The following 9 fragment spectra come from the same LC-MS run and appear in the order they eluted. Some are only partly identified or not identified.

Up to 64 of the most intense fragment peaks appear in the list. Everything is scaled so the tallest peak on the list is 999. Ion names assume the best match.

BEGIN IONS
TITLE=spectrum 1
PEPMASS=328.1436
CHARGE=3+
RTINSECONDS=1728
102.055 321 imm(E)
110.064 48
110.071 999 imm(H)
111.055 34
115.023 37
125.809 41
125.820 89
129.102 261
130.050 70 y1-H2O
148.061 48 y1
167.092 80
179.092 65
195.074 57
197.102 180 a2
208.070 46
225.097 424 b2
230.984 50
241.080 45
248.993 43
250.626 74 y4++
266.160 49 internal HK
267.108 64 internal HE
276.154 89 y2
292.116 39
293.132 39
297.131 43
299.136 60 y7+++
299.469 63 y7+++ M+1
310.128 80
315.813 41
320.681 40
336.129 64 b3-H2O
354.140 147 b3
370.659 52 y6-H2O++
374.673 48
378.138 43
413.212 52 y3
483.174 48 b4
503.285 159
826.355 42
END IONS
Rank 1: SHEESHKE 0.99
Modifications: none

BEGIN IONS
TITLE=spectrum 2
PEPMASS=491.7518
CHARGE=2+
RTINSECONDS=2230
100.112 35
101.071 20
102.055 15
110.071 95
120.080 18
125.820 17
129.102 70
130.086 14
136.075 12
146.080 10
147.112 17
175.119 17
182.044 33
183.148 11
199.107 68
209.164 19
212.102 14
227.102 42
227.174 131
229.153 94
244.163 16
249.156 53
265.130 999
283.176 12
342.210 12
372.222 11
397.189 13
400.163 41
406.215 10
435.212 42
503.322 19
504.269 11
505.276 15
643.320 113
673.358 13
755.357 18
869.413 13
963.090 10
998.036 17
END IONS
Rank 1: unidentified

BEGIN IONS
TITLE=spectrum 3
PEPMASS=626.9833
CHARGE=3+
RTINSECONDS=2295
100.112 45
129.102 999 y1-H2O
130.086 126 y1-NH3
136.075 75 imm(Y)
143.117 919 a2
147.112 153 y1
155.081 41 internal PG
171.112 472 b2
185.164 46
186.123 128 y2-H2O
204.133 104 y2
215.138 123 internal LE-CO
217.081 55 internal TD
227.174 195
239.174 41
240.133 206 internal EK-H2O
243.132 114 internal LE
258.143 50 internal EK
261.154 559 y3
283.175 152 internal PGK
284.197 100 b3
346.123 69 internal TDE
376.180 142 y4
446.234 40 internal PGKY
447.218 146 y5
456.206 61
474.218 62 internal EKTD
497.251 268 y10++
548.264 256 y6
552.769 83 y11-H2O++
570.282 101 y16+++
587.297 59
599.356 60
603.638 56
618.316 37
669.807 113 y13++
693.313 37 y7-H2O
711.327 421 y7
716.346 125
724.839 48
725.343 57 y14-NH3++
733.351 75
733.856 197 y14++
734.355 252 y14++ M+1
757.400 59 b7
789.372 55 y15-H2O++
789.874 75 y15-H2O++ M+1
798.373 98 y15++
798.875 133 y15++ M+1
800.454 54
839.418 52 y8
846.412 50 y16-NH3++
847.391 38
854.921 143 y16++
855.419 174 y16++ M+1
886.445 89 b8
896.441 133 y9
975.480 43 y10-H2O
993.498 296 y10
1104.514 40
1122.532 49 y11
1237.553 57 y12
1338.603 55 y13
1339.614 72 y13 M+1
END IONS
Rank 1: AVLEKTDEPGKYTADGGK 0.99
Modifications: none

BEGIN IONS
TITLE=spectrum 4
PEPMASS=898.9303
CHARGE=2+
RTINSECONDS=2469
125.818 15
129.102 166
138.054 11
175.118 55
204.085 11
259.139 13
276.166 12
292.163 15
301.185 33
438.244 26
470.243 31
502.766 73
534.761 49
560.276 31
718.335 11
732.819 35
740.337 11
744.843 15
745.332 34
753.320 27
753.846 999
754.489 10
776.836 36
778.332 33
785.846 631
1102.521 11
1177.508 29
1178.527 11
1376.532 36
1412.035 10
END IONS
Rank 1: unknown

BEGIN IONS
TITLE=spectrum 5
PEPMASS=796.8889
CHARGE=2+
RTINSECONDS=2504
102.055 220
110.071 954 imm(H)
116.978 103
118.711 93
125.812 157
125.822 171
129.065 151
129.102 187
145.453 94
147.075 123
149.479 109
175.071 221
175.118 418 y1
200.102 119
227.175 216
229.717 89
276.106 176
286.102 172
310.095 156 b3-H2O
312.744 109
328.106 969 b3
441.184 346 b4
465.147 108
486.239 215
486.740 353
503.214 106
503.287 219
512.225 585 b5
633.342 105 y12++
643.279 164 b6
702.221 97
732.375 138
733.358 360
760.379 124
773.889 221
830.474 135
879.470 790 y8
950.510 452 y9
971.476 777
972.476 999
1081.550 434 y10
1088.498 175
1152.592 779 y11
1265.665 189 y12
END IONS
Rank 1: SCHLAMAPNHAVVSR 0.90
Modifications: none

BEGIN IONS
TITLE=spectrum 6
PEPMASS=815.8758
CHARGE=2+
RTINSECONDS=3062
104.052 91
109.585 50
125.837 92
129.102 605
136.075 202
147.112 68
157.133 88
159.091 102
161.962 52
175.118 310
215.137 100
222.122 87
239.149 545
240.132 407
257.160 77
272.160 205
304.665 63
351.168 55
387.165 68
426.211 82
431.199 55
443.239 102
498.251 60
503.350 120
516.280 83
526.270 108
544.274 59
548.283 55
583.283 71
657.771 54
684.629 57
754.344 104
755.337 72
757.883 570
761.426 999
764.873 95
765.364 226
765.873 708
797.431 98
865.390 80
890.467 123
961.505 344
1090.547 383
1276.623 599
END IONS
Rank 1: none found

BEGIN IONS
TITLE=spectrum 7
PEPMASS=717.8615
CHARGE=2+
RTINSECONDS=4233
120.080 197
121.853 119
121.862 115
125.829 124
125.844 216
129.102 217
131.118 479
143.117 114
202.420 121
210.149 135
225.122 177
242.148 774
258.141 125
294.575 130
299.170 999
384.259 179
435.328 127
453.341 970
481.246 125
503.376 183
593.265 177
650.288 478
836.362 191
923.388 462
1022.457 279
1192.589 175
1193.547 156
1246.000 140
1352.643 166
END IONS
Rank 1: unidentified

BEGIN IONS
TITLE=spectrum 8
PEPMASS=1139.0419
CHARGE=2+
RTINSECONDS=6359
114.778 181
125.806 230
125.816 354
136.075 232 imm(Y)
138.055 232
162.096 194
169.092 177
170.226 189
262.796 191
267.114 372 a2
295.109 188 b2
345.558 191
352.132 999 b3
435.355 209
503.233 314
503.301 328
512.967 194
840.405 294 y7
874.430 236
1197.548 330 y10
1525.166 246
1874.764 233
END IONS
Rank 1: MYGISLCQAILDETKGDYEK 0.60 or other 0.40

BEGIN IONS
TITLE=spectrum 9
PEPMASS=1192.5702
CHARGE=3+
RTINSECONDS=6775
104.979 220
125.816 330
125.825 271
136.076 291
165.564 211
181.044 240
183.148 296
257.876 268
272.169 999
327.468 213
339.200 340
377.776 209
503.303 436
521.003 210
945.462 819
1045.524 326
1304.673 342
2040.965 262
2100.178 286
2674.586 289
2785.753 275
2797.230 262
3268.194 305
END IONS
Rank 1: unknown

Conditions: Species listed for the study: Mycobacterium tuberculosis and Homo sapiens. The sample: extract: FASP tryptic digest. Cleaved with trypsin. The instrument was Q Exactive, and the fragmentation method was HCD.